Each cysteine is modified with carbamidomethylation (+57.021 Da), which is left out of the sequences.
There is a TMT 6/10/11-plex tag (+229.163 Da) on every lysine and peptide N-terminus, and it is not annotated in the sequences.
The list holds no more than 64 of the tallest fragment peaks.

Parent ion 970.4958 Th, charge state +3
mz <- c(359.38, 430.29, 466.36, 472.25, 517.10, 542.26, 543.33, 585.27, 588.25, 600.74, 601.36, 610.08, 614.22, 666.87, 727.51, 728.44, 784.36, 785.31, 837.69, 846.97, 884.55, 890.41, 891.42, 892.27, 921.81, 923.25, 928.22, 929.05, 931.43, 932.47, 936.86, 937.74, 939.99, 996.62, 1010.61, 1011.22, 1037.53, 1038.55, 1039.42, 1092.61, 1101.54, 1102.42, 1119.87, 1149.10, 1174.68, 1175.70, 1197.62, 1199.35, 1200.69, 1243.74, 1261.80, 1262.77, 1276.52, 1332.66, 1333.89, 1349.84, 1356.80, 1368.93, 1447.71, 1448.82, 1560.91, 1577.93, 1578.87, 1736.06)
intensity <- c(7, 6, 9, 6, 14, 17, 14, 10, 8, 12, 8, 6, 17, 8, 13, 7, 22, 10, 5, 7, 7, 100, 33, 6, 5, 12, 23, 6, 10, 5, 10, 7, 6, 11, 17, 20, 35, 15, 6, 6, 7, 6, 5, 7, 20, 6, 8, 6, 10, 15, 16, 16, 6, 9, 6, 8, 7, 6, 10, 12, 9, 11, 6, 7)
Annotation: [(890.41, "y7"), (1037.53, "y8"), (891.42, "y7 iso1"), (928.22, "b16-H2O++"), (784.36, "b6"), (1174.68, "y9"), (614.22, "b4"), (1010.61, "b17++"), (1261.80, "b21++ or y10"), (1038.55, "y8 iso1"), (517.10, "y4"), (727.51, "b5"), (1577.93, "b13"), (785.31, "b6 iso1"), (931.43, "b7"), (936.86, "b16++"), (1447.71, "y12"), (1200.69, "b10-H2O"), (1332.66, "y11"), (466.36, "b7++"), (1560.91, "y13"), (666.87, "y11++"), (1349.84, "b11"), (1101.54, "b9-H2O"), (359.38, "b1"), (1736.06, "b15"), (728.44, "b5 iso1"), (1175.70, "y9 iso1"), (430.29, "b2"), (1102.42, "b9-H2O iso1"), (1276.52, "y23++"), (1578.87, "b13 iso1"), (932.47, "b7 iso1"), (1119.87, "b9")]
Candidates, best first: {"EAIALGFTSVMIDASHFPFEENVR": 0.99}
Chemical formula: C129[13C]4H202N31[15N]O39S | Mass error: +0.8 ppm | Matched intensity: 65% | Organism: Paratrimastix pyriformis

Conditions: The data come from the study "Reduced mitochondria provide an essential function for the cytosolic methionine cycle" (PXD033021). Derived from Paratrimastix pyriformis. Sample conditions: material: cells; tmt channels: differential centrifugation subcellular fractions (LOPIT). The peptides result from digestion with trypsin. Instrument used: Orbitrap Fusion. Fragmentation used: CID. Expect fragment mass errors of up to 0.5 m/z.